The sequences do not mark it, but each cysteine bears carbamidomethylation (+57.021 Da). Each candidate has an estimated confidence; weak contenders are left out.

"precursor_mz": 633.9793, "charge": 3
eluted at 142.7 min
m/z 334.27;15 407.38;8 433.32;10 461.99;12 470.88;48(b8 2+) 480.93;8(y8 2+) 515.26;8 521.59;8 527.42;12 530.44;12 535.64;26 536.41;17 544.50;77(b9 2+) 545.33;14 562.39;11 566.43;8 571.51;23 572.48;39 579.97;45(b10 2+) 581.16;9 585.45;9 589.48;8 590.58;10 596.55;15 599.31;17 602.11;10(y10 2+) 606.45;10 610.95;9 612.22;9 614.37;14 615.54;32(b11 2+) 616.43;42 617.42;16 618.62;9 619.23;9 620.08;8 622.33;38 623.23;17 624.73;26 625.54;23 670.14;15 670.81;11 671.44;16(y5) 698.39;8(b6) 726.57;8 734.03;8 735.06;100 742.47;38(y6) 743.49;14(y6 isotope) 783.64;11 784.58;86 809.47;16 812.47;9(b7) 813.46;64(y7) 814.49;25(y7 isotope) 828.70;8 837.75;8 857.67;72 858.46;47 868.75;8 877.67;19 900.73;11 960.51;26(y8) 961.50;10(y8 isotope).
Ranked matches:
1. ERPSDLNQFAADYFVK (secure)
Mods: none
Formula: C86H126N22O27
Calculated mass: 1898.9163 Da
Precursor error: -0.1 ppm
Cleavages seen: 6 of 15
Stretches of unproven order: E1-L6, D12-K16

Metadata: Organism: Magallana gigas. Experimental condition: material: gill mitochondria; extract: phosphoprotein-enriched mitochondrial proteins. Protein cleavage by trypsin. Fragmented by CID. The fragment scans are low resolution (about ±0.5 m/z).